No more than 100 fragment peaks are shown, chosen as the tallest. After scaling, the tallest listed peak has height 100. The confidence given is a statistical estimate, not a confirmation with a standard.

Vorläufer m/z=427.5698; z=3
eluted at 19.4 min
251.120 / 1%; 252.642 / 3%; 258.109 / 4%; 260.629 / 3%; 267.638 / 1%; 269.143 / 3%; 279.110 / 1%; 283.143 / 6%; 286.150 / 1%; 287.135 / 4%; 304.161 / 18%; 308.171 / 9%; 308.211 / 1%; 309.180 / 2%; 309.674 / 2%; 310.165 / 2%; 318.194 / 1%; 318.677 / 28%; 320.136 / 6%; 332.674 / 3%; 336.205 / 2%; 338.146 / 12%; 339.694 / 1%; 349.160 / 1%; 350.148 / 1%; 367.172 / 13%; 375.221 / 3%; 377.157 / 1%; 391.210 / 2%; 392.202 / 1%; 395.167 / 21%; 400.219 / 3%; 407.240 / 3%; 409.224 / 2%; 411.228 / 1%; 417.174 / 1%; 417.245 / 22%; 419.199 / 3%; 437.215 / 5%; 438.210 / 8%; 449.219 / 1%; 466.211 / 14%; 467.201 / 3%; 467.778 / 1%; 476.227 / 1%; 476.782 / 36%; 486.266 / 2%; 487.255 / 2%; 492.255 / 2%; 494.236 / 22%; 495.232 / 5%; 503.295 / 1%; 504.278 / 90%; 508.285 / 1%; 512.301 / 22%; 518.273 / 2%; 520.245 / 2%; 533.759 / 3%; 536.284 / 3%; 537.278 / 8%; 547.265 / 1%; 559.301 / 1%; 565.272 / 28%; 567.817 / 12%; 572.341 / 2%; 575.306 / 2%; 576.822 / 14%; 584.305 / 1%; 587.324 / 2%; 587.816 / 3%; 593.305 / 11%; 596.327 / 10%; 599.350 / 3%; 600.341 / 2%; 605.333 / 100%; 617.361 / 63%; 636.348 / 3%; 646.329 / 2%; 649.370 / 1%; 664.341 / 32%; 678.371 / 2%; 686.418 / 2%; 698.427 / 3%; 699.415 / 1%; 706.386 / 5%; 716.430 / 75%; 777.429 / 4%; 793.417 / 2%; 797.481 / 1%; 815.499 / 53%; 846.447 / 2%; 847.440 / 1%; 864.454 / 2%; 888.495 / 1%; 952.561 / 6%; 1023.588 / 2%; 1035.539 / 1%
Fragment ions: y4(2+) = 252.642; b3 = 258.109; b6(2+) = 283.143; y2-H2O = 286.150; y2-NH3 = 287.135; y2 = 304.161; AHV internal = 308.171; EAH-H2O internal = 320.136; b7(2+) = 332.674; HVV internal = 336.205; EAH internal = 338.146; GEAH internal = 395.167; y3-NH3 = 400.219; AHVV internal = 407.240; y3 = 417.245; EAHV internal = 437.215; y8-H2O(2+) = 467.778; y8(2+) = 476.782; y4-H2O = 486.266; y4-NH3 = 487.255; y9-H2O(2+) = 503.295; y4 = 504.278; y9(2+) = 512.301; a6 = 537.278; b6-H2O = 547.265; b6 = 565.272; y10-H2O(2+) = 567.817; y10(2+) = 576.822; y11-H2O(2+) = 596.327; y5-H2O = 599.350; y11(2+) = 605.333; y5 = 617.361; a7 = 636.348; b7-H2O = 646.329; b7 = 664.341; y6 = 716.430; b8 = 777.429; y7-H2O = 797.481; y7 = 815.499; b9-H2O = 846.447; b9 = 864.454; y8 = 952.561; y9 = 1023.588
Leading candidate: AGEAHVVLSLER 99%
Mods: none
Calculated monoisotopic mass: 1279.6884 Da
Precursor mass error: -0.7 ppm
Bond coverage: 10 of 11
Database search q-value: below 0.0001
Protein match: Ribosome hibernation promoting factor (yfiA, Q1DDE8)
Measured neutral mass: 1279.688 Da
Residues whose order the peaks leave open: E11-R12

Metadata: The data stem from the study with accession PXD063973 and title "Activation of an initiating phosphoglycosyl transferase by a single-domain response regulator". Biological source: Myxococcus xanthus DK 1622. Sample details: strain: DK1622 background; material: cells. The enzyme used for digestion was trypsin. MS instrument: Orbitrap Exploris 480 | fragmentation: HCD.